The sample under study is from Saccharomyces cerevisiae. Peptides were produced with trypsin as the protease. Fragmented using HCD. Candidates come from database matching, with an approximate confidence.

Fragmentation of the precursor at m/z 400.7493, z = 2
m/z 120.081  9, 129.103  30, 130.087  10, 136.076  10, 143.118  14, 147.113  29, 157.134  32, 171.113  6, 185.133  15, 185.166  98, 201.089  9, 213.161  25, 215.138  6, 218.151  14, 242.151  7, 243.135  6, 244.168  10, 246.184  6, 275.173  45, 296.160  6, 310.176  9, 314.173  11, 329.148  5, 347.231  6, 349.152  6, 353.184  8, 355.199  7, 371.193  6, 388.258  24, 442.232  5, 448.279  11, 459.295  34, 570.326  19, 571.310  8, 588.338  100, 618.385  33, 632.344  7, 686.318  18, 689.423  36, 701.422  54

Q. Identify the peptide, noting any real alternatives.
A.
  VLEALGAK [99%]

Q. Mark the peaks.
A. y1-H2O 129.103 | y1-NH3 130.087 | internal LG-CO 143.118 | y1 147.113 | internal LG 171.113 | a2 185.166 | internal EA 201.089 | b2 213.161 | internal LE-CO 215.138 | y2 218.151 | internal ALG 242.151 | internal LE 243.135 | y3 275.173 | internal LEA-H2O 296.160 | internal LEA 314.173 | internal EALG 371.193 | y4 388.258 | y5 459.295 | y6-H2O 570.326 | y6-NH3 571.310 | y6 588.338 | y7 701.422

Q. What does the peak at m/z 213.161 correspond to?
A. Ion: b2. m/z: 213.161. Corresponds to the first 2 residues (VL), charge 1+.

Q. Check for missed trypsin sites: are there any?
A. It has none.

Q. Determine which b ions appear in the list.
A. b2.